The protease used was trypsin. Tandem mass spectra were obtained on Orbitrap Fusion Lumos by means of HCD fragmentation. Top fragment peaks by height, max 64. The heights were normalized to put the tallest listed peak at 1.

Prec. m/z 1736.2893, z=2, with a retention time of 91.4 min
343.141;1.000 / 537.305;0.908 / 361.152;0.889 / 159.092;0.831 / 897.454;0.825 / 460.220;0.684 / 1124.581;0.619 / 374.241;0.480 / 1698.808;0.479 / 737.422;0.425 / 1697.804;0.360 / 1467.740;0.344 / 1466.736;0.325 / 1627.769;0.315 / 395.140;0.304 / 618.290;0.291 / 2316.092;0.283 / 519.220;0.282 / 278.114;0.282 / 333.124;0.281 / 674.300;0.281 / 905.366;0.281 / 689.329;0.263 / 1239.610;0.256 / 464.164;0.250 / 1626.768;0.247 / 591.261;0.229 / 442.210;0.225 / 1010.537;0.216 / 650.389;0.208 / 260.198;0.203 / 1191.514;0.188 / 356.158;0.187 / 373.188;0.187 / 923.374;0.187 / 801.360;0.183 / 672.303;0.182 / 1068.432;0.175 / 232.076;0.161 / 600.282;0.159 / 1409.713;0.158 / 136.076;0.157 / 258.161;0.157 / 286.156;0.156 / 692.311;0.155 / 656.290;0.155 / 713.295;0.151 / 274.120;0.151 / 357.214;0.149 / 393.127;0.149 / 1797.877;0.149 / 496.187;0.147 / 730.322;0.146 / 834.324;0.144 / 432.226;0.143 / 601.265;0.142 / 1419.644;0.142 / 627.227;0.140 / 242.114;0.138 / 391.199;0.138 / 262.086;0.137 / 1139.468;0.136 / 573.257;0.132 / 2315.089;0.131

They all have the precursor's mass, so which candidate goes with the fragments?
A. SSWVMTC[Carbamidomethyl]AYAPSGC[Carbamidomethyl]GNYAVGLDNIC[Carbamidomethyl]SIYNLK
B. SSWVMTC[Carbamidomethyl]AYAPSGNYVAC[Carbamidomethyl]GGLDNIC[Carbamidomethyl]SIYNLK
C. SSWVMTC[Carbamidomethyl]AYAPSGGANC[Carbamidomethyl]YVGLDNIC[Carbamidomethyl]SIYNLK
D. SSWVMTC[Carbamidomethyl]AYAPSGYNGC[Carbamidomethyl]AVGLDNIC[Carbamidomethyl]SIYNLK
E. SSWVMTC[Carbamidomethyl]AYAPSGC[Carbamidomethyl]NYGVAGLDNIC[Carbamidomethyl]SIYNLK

Candidate B, SSWVMTC[Carbamidomethyl]AYAPSGNYVAC[Carbamidomethyl]GGLDNIC[Carbamidomethyl]SIYNLK. Matched b and y fragment ions: 16 for A, 19 for B, 16 for C, 16 for D and 16 for E.

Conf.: near certain
Peak annotations:
260.198 y2
374.241 y3
537.305 y4
650.389 y5
737.422 y6
897.454 y7
1010.537 y8
1124.581 y9
1239.610 y10
1409.713 y12
1466.736 y13
1626.768 y14
1697.804 y15
2315.089 y21
361.152 b3
460.220 b4
591.261 b5
692.311 b6
923.374 b8
357.214 y3-NH3
343.141 b3-H2O
442.210 b4-H2O
674.300 b6-H2O
834.324 b7-H2O
905.366 b8-H2O
1068.432 b9-H2O
1139.468 b10-H2O
432.226 a4
232.076 int(C[Carbamidomethyl]A)
242.114 int(PSG)
258.161 int(WV-CO)
262.086 int(TC[Carbamidomethyl])
274.120 int(SW)
278.114 int(NY)
286.156 int(WV)
333.124 int(TC[Carbamidomethyl]A)
356.158 int(PSGN)
373.188 int(SWV)
391.199 int(IYN)
393.127 int(MTC[Carbamidomethyl])
395.140 int(C[Carbamidomethyl]AY)
464.164 int(MTC[Carbamidomethyl]A)
496.187 int(TC[Carbamidomethyl]AY)
519.220 int(PSGNY)
618.290 int(PSGNYV)
136.076 immonium Y
159.092 immonium W
1467.740 y13 isotope
1627.769 y14 isotope
1698.808 y15 isotope
2316.092 y21 isotope